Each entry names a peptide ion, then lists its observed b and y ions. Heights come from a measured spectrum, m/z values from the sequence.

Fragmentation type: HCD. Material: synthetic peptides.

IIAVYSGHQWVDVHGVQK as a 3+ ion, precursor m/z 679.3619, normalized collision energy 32
905.4552;100 = y16 2+ / 820.4024;44 = y14 2+ / 227.1754;42 = b2 / 147.1128;24 = y1 / 298.2125;23 = b3 /
738.8707;23 = y13 2+ / 1067.5632;22 = y9 / 782.4155;17 = y7 / 431.2613;17 = y4 / 869.9366;16 = y15 2+ /
667.3886;14 = y6 / 666.8440;9 = y11 2+ / 568.3202;6 = y5 / 881.4572;6 = b16 2+ / 881.4839;6 = y8 /
275.1714;4 = y2

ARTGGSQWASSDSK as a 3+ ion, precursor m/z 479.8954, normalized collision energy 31
658.3267;100 = b7 / 594.2729;81 = y6 / 523.2358;78 = y5 / 234.1448;39 = y2 / 780.3522;38 = y7 /
530.2681;30 = b6 / 443.2361;22 = b5 / 436.2038;18 = y4 / 349.1718;9 = y3 / 844.4060;8 = b8 /
422.7067;7 = b8 2+ / 147.1128;6 = y1 / 265.6377;6 = b6 2+ / 228.1455;4 = b2 / 329.6670;3 = b7 2+ /
386.2146;3 = b4 / 390.6798;3 = y7 2+ / 458.2252;3 = b9 2+ / 329.1932;1 = b3 / 297.6401;1 = y6 2+ /
915.4431;1 = b9 / 262.1216;1 = y5 2+ / 222.1217;1 = b5 2+

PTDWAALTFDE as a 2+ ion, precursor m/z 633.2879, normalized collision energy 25
263.0874;100 = y2 / 148.0604;99 = y1 / 642.2882;73 = b6 / 511.2035;64 = y4 / 755.3723;63 = b7 /
624.2875;61 = y5 / 410.1558;45 = y3 / 571.2511;26 = b5 / 856.4199;23 = b8 / 314.1347;20 = b3 /
1118.5153;18 = b10 / 500.2140;12 = b4 / 695.3246;10 = y6